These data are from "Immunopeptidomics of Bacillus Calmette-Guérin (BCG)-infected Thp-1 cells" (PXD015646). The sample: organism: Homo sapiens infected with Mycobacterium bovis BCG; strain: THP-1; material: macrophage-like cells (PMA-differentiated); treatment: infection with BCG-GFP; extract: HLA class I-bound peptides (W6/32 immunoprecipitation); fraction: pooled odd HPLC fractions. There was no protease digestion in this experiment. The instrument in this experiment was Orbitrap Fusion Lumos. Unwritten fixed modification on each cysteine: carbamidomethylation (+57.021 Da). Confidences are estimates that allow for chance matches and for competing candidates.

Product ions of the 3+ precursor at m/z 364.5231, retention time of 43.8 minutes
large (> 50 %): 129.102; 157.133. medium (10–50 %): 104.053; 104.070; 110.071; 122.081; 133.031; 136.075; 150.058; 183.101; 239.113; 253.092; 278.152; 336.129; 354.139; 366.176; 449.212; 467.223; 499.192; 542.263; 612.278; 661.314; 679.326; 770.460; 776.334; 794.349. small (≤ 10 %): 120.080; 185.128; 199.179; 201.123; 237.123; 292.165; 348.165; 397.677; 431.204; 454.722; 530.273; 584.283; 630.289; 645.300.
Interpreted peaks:
  104.053 imm. M
  110.071 imm. H
  136.075 imm. Y
  150.058 y1+
  157.133 a2+
  185.128 b2+
  239.113 internal HT
  253.092 internal DH
  278.152 y2+
  292.165 internal YK
  336.129 internal DHT-H2O
  354.139 internal DHT
  366.176 internal LDH
  397.677 y6++
  467.223 internal LDHT
  530.273 internal HTYK
  542.263 y4+
  661.314 y5-H2O+
  679.326 y5+
  776.334 y6-H2O+
  794.349 y6+
Peptide call: AILDHTYKM, probability 0.99
Matched intensity: 61% | Backbone bonds with an ion: 6 of 8 | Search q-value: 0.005 | Protein: Actin-like protein 6A (ACTL6A, O96019) | Measured neutral mass: 1090.547 Da | Order taken from the database: A1-I2, T6-Y7